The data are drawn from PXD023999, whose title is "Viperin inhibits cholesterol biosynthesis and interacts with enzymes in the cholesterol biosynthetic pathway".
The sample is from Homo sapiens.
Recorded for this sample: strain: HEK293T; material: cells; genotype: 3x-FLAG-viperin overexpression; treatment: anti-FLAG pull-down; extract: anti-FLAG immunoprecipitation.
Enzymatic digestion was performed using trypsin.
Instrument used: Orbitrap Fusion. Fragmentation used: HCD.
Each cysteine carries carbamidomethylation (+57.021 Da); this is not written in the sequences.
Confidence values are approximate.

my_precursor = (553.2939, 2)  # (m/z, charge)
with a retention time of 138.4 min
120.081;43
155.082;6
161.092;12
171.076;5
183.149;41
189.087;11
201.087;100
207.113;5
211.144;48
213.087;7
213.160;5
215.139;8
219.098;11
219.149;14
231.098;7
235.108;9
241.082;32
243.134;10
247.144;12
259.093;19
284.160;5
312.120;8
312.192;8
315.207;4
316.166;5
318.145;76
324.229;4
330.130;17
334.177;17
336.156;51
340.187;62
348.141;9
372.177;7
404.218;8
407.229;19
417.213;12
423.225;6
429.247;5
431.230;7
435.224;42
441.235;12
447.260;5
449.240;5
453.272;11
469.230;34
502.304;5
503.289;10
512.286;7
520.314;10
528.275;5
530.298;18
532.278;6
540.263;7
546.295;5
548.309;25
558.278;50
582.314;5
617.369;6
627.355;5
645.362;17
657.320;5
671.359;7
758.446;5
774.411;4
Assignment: TSFVLPLEEA (99%)
PTMs: none
Formula: C51H80N10O17
Mass error: +2.7 ppm
Explained intensity: 87%
Bonds covered: 7 of 9
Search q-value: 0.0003
Protein match: S-adenosylmethionine-dependent nucleotide dehydratase RSAD2 (RSAD2, Q8WXG1)
Order not shown by the fragments: T1-S2, E9-A10
Fragment assignments: 219.098 [y2] | 348.141 [y3] | 558.278 [y5] | 671.359 [y6] | 189.087 [b2] | 336.156 [b3] | 435.224 [b4] | 548.309 [b5] | 645.362 [b6] | 758.446 [b7] | 201.087 [y2-18] | 330.130 [y3-18] | 540.263 [y5-18] | 171.076 [b2-18] | 318.145 [b3-18] | 417.213 [b4-18] | 530.298 [b5-18] | 627.355 [b6-18] | 161.092 [a2] | 407.229 [a4] | 520.314 [a5] | 617.369 [a6] | 183.149 [LP-28 internal] | 207.113 [SF-28 internal] | 211.144 [LP internal] | 213.160 [VL internal] | 215.139 [LE-28 internal] | 219.149 [FV-28 internal] | 231.098 [EE-28 internal] | 235.108 [SF internal] | 241.082 [EE-18 internal] | 243.134 [LE internal] | 247.144 [FV internal] | 259.093 [EE internal] | 316.166 [SFV-18 internal] | 324.229 [LPL internal] | 334.177 [SFV internal] | 340.187 [PLE internal] | 372.177 [LEE internal] | 447.260 [SFVL internal] | 453.272 [LPLE internal] | 469.230 [PLEE internal] | 120.081 [immonium F]